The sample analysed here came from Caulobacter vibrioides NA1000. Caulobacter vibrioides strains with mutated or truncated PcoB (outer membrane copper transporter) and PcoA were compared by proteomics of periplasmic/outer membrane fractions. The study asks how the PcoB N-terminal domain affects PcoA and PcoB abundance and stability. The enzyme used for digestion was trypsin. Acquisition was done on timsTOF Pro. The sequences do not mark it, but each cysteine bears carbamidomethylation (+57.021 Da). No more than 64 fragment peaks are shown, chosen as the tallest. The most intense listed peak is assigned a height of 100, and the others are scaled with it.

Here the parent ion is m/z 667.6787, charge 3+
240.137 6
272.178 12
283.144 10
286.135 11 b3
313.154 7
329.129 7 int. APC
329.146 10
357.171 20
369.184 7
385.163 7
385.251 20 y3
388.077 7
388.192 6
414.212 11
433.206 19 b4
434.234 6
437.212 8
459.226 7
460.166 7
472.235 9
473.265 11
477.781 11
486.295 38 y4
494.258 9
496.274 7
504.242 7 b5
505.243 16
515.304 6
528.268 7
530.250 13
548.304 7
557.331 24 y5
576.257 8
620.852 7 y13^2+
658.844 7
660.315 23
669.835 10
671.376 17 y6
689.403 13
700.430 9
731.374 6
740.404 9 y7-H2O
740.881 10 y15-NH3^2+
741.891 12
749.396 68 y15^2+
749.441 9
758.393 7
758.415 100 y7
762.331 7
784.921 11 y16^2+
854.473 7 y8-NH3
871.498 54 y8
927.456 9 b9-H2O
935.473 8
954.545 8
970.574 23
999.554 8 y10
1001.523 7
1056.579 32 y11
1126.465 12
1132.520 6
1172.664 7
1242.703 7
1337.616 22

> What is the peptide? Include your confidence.
ADVFAPCALGGAISNATLPR (confidence 99%)

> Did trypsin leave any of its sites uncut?
No, none.

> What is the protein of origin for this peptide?
Glutamate dehydrogenase/leucine dehydrogenase (CCNA_02164, A0A0H3CBC2), residues 230 to 249.

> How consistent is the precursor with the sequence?
m/z (calc) = 667.6789; error = -0.3 ppm.